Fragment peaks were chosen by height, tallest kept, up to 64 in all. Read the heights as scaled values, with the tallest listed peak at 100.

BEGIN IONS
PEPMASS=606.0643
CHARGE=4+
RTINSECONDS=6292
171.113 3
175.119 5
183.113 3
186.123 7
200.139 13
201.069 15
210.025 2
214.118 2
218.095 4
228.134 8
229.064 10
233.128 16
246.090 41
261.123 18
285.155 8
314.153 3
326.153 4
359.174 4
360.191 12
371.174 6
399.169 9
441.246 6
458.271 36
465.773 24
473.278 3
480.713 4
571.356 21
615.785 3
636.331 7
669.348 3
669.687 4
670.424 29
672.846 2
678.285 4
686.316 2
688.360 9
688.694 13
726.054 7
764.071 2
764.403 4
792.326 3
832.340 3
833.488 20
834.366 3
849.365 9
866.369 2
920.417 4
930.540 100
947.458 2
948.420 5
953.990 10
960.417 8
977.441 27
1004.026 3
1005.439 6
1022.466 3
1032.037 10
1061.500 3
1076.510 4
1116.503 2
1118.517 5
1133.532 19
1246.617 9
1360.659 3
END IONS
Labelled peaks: 175.119 (y1); 458.271 (y4); 571.356 (y5); 670.424 (y6); 833.488 (y7); 930.540 (y8); 465.773 (y8(2+)); 953.990 (y17(2+)); 636.331 (y17(3+)); 669.348 (y18(3+)); 1032.037 (y19(2+)); 688.360 (y19(3+)); 726.054 (y20(3+)); 764.071 (y21(3+)); 246.090 (b2); 359.174 (b3); 441.246 (y4-NH3); 229.064 (b2-NH3); 399.169 (b4-NH3); 218.095 (a2); 171.113 (int. LG); 186.123 (int. GK); 200.139 (int. NL-CO); 214.118 (int. GVG); 228.134 (int. NL); 233.128 (int. PY-CO); 261.123 (int. PY); 285.155 (int. NLG); 360.191 (int. PYV); 473.278 (int. PYVL); 669.687 (y18(3+) iso1); 688.694 (y19(3+) iso1); 764.403 (y21(3+) iso1)
Putative peptide: MNLGVGAYRDDNGKPYVLPSVR (prob. 99%)
PTMs: none
Molecular formula: C106H169N31O32S
Calculated mass: 2420.2271 Da
Mass error: +0.4 ppm
Observed mass: 2420.228 Da

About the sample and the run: The study's record names Homo sapiens and Mus musculus. Proteins were subjected to digestion with trypsin. The instrument in this experiment was Q Exactive.